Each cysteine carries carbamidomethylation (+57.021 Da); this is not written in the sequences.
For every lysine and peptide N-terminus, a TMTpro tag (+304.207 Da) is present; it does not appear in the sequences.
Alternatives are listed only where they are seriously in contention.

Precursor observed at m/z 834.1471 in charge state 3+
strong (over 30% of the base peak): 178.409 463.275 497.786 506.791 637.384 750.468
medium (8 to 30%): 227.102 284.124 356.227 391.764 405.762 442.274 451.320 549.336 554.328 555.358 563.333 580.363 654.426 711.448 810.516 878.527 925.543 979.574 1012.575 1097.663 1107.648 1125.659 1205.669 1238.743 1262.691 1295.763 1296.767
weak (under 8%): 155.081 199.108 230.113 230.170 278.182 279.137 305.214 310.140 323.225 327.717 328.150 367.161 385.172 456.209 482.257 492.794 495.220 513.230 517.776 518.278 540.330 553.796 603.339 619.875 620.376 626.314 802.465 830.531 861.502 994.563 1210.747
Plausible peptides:
1) HLVGVDSLIGPETQIGEK (confidence 0.99)
Mods: only the fixed ones | Bond coverage: 16 of 17 | Protein match: Translation initiation factor eIF2B subunit gamma (EIF2B3, Q9NR50) | Residues: 350-367 | Taxon: Homo sapiens | Order not shown by the fragments: P11-E12
Fragment annotation: y1 (451.32), y2 (580.36), y3 (637.38), y4 (750.47), y5 (878.53), y6 (979.57), y8 (1205.67), y8++ (603.34), y9 (1262.69), b1 (442.27), b2 (555.36), b2++ (278.18), b3 (654.43), b3++ (327.72), b4 (711.45), b4++ (356.23), b5 (810.52), b5++ (405.76), b6 (925.54), b6++ (463.28), b7 (1012.58), b7++ (506.79), b8 (1125.66), b8++ (563.33), b9 (1238.74), b9++ (619.88), b10 (1295.76), y5-NH3 (861.50), b7-H2O (994.56), b7-H2O++ (497.79), b8-H2O (1107.65), b8-H2O++ (554.33), a8 (1097.66), a9 (1210.75), internal GP (155.08), internal PE-CO (199.11), internal PE (227.10), internal TQ (230.11), internal GPE (284.12), internal PET-H2O (310.14), internal PET (328.15), internal GPET (385.17), internal PETQ (456.21), internal PETQIG (626.31), whole tag (305.21), b9++ isotope (620.38), b10 isotope (1296.77)

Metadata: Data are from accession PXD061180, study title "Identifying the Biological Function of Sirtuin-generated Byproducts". The material is from Homo sapiens. The sample: strain: HCT116; material: cell lysate; extract: soluble fraction after 48-58 °C heat gradient; multiplexed treatments: water control, O-acetyl-ADP-ribose, ADP-ribose, nicotinamide, NAD, AMP (1 mM each). Proteolytic enzyme: trypsin. Tandem mass spectra were obtained on Orbitrap Fusion Lumos by means of HCD fragmentation.